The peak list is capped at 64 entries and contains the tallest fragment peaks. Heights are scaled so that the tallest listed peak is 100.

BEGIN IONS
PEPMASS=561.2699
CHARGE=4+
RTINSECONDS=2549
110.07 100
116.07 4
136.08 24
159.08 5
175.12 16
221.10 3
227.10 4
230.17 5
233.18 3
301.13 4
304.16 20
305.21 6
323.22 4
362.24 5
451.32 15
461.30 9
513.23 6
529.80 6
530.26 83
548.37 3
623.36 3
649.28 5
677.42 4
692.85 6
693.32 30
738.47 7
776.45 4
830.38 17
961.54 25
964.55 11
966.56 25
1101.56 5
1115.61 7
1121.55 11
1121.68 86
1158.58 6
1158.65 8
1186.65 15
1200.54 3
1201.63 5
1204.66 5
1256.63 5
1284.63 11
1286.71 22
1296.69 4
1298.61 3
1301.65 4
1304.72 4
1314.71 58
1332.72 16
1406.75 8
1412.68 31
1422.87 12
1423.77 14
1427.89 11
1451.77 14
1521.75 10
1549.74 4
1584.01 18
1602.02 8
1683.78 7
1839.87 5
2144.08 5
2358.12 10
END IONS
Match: (tmtpro)-GVISDRGS(ph)GAQHYPEER - probable; or (tmtpro)-GVIS(ph)DRGSGAQHYPEER - outside chance
Formula: C85[13C]7H146N27[15N]2O34P
Monoisotopic mass: 2241.0500 Da
Precursor mass error: +0.2 ppm
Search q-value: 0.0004
Precursor neutral mass: 2241.050 Da
Order not fixed by the main ion series: I3-D5, R6-A10, P14-E15
Annotated peaks, assuming the first:
| m/z | ion |
|---|---|
| 110.07 | imm H |
| 136.08 | imm Y |
| 175.12 | y1 |
| 227.10 | int PE |
| 301.13 | int HY |
| 304.16 | y2 |
| 305.21 | whole tag |
| 362.24 | b1 |
| 461.30 | b2 |
| 513.23 | y4-NH3 |
| 529.80 | b8-H3PO4(2+) |
| 530.26 | y4 |
| 693.32 | y5 |
| 776.45 | b5 |
| 830.38 | y6 |
| 1115.61 | b9-H3PO4 |
| 1186.65 | b10-H3PO4 |
| 1256.63 | a10 |
| 1284.63 | b10 |
| 1314.71 | b11-H3PO4 |
| 1412.68 | b11 |
| 1451.77 | b12-H3PO4 |
| 1521.75 | a12 |
| 1549.74 | b12 |
| 1683.78 | y15-H3PO4 |

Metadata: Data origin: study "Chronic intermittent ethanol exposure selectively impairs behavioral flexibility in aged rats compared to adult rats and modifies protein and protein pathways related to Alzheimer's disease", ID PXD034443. The sample was taken from Rattus norvegicus. Experimental condition: material: hippocampus; time: aged (70 weeks old at start); extract: phosphopeptide enrichment; tmt mix: ethanol gavage and water gavage rats; fraction: 4. Digest: trypsin. Spectra from Q Exactive HF.